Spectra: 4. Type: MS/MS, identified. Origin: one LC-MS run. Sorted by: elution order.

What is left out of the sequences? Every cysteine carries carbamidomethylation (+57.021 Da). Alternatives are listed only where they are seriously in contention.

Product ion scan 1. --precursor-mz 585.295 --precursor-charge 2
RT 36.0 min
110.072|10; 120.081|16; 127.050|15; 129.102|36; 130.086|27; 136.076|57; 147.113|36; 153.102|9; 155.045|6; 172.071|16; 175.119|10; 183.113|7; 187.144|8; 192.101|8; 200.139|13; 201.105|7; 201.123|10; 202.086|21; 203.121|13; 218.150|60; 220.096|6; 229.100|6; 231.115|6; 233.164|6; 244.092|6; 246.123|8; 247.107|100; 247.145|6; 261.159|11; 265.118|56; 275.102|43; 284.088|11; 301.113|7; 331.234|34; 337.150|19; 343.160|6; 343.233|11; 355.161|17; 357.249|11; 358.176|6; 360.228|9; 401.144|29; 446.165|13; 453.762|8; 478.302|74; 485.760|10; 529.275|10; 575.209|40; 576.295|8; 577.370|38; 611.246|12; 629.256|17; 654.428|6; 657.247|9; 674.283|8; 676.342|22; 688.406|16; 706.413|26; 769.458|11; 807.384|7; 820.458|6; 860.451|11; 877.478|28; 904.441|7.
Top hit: Q[+0.9840]YGNEVFLAK (firm, 99%)
Formula: C54H80N12O17
Intensity explained: 61%
Interpreted peaks: 120.081 immonium F | 129.102 y1-H2O | 130.086 y1-NH3 | 136.076 immonium Y | 147.113 y1 | 172.071 internal GN | 200.139 y2-H2O | 201.123 y2-NH3 | 218.150 y2 | 233.164 internal FL-CO | 244.092 internal NE | 247.145 internal VF | 261.159 internal FL | 265.118 a2 | 275.102 b2-H2O | 301.113 internal GNE | 331.234 y3 | 343.160 internal NEV | 360.228 internal VFL | 446.165 b4-H2O | 478.302 y4 | 575.209 b5-H2O | 576.295 p-H2O(2+) | 577.370 y5 | 674.283 b6-H2O | 688.406 y6-H2O | 706.413 y6 | 820.458 y7 | 860.451 y8-NH3 | 877.478 y8

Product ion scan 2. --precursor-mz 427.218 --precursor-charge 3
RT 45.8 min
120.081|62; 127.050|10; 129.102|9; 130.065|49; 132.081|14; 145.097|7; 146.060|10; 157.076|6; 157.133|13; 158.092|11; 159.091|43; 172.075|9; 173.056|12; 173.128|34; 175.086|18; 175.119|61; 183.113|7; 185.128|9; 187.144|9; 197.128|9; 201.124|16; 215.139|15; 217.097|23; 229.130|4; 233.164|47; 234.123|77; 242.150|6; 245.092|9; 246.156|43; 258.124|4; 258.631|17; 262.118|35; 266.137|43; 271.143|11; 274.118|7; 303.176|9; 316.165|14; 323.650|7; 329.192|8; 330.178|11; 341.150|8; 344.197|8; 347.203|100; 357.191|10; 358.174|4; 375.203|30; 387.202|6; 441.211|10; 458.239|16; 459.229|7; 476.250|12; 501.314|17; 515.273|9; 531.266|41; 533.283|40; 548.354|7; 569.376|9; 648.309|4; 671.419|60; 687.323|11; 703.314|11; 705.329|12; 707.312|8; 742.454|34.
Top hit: NFLTVGDWTAR (firm, 99%)
Formula: C58H86N16O17
Intensity explained: 57%
Interpreted peaks: 120.081 immonium F | 158.092 y1-NH3 | 159.091 immonium W | 173.056 internal GD | 173.128 internal TV-CO | 175.119 y1 | 183.113 internal TV-H2O | 187.144 internal LT-CO | 197.128 internal LT-H2O | 201.124 internal TV | 215.139 internal LT | 229.130 y2-NH3 | 234.123 a2 | 245.092 b2-NH3 | 246.156 y2 | 258.631 y4-NH3(2+) | 262.118 b2 | 329.192 y3-H2O | 330.178 y3-NH3 | 347.203 y3 | 357.191 b3-H2O | 358.174 b3-NH3 | 375.203 b3 | 458.239 b4-H2O | 476.250 b4 | 515.273 y4-H2O | 533.283 y4 | 648.309 y5 | 687.323 y6-H2O | 705.329 y6

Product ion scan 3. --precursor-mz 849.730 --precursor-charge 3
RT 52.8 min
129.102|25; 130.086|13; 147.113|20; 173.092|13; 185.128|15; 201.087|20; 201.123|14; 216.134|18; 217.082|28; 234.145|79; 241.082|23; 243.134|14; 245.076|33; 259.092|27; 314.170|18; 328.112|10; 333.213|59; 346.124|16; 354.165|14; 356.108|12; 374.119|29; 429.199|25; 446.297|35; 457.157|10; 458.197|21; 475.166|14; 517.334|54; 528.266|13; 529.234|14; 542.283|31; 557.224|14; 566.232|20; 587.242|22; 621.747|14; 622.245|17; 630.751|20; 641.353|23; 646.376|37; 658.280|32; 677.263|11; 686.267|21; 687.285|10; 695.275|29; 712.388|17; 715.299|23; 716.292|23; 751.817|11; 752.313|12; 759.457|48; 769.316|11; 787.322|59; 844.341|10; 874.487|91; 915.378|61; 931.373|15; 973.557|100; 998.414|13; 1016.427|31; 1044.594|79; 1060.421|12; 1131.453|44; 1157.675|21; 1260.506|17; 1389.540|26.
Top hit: AEGRDEEQTDEELAVDLEALVSK picked at isotope +1 (good, 90%)
Formula: C105H172N28O45
Intensity explained: 85%
Interpreted peaks: 129.102 y1-H2O | 130.086 y1-NH3 | 147.113 y1 | 173.092 a2 | 185.128 internal LA | 201.087 b2 | 216.134 y2-H2O | 217.082 internal TD | 234.145 y2 | 241.082 internal EE-H2O | 243.134 internal EL | 245.076 internal DE | 259.092 internal EE | 314.170 internal ELA | 328.112 internal TDE-H2O | 333.213 y3 | 346.124 internal TDE | 356.108 internal DEE-H2O | 374.119 internal DEE | 429.199 internal DLEA | 446.297 y4 | 458.197 b8(2+) | 475.166 internal TDEE | 517.334 y5 | 529.234 b5 | 557.224 b10-H2O(2+) | 566.232 b10(2+) | 621.747 b11-H2O(2+) | 622.245 b11-NH3(2+) | 630.751 b11(2+) | 646.376 y6 | 658.280 b6 | 686.267 b12-H2O(2+) | 695.275 b12(2+) | 751.817 b13(2+) | 752.313 b13(2+) 13C | 759.457 y7 | 769.316 b7-H2O | 787.322 b7 | 874.487 y8 | 915.378 b8 | 973.557 y9 | 998.414 b9-H2O | 1016.427 b9 | 1044.594 y10 | 1131.453 b10 | 1157.675 y11 | 1260.506 b11 | 1389.540 b12

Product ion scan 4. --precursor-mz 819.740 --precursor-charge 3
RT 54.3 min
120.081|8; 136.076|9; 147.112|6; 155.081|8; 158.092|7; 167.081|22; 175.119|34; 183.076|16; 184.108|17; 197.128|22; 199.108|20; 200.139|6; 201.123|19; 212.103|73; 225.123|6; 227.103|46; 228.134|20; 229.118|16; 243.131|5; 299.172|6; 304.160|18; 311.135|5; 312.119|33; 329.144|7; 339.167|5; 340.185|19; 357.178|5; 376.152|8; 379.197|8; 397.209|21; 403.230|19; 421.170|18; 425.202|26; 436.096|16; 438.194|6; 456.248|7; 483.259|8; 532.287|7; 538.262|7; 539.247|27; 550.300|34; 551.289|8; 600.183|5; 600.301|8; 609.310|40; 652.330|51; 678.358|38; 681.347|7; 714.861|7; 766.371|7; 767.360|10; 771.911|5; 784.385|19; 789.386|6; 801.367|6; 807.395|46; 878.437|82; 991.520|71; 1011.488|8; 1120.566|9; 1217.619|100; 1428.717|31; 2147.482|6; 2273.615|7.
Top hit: QAELNIDIMPNPELAEQFVER picked at isotope +1 (good, 90%)
Formula: C107H170N28O36S
Intensity explained: 83%
Interpreted peaks: 120.081 immonium F | 158.092 y1-NH3 | 175.119 y1 | 183.076 b2-NH3 | 184.108 internal PN-CO | 199.108 internal PE-CO | 200.139 internal LN-CO | 201.123 internal ID-CO | 212.103 internal PN | 227.103 internal PE | 228.134 internal LN | 229.118 internal ID | 304.160 y2 | 311.135 b3-H2O | 312.119 b3-NH3 | 329.144 b3 | 339.167 internal ELN-H2O | 340.185 internal PEL | 357.178 internal ELN | 403.230 y3 | 425.202 b4-NH3 | 456.248 internal LNID | 532.287 y4-H2O | 538.262 b5-H2O | 539.247 b5-NH3 | 550.300 y4 | 600.301 y10-H2O(2+) | 609.310 y10(2+) | 652.330 b6-NH3 | 678.358 y5 | 714.861 y12(2+) | 766.371 b7-H2O | 767.360 b7-NH3 | 784.385 b7 | 789.386 y6-H2O | 807.395 y6 | 878.437 y7 | 991.520 y8 | 1011.488 b9-NH3 | 1120.566 y9 | 1217.619 y10 | 1428.717 y12

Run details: The biological material was derived from Homo sapiens. The protease used was trypsin. Note that fragmentation was by HCD.